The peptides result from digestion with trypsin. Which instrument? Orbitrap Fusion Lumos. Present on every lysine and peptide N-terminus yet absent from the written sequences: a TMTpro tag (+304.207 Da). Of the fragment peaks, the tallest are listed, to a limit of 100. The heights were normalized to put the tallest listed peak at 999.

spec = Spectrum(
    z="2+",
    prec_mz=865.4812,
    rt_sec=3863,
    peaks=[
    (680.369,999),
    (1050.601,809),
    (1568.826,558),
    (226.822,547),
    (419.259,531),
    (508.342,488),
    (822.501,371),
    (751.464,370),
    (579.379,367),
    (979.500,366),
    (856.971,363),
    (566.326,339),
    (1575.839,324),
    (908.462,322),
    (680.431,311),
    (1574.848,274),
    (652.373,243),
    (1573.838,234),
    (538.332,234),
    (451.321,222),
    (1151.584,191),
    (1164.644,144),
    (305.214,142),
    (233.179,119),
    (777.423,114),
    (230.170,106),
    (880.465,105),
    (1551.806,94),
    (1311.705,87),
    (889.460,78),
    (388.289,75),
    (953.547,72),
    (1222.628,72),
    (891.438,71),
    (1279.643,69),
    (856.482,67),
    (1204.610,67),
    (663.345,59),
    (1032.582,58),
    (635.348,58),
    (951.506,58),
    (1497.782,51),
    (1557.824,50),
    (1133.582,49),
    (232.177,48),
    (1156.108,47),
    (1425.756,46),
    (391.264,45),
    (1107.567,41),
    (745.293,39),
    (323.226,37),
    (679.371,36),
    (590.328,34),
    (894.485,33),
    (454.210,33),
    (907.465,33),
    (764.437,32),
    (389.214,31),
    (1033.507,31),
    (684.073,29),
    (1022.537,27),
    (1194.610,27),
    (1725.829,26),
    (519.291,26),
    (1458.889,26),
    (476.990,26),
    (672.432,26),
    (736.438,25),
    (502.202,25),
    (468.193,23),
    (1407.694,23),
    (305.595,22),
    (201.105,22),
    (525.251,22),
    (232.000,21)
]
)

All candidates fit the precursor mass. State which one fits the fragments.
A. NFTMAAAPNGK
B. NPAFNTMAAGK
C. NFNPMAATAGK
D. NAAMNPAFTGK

C = NFNPMAATAGK. Matched b and y ions per candidate: 8 for A, 8 for B, 19 for C and 6 for D.

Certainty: very high, 99%
Labelled peaks: 680.369 = b3, 1050.601 = y8, 419.259 = b1, 508.342 = y2, 822.501 = y6, 751.464 = y5, 579.379 = y3, 979.500 = b6, 856.971 = precursor-NH3(2+), 566.326 = b2, 908.462 = b5, 680.431 = y4, 652.373 = a3, 538.332 = a2, 451.321 = y1, 1151.584 = b8, 1164.644 = y9, 305.214 = intact tag, 777.423 = b4, 880.465 = a5, 1311.705 = y10, 953.547 = y7, 1222.628 = b9, 891.438 = b5-NH3, 1279.643 = b10, 856.482 = precursor-H2O(2+), 1204.610 = b9-H2O, 663.345 = b3-NH3, 1032.582 = y8-H2O, 951.506 = a6, 1133.582 = b8-H2O, 391.264 = a1, 1033.507 = b7-NH3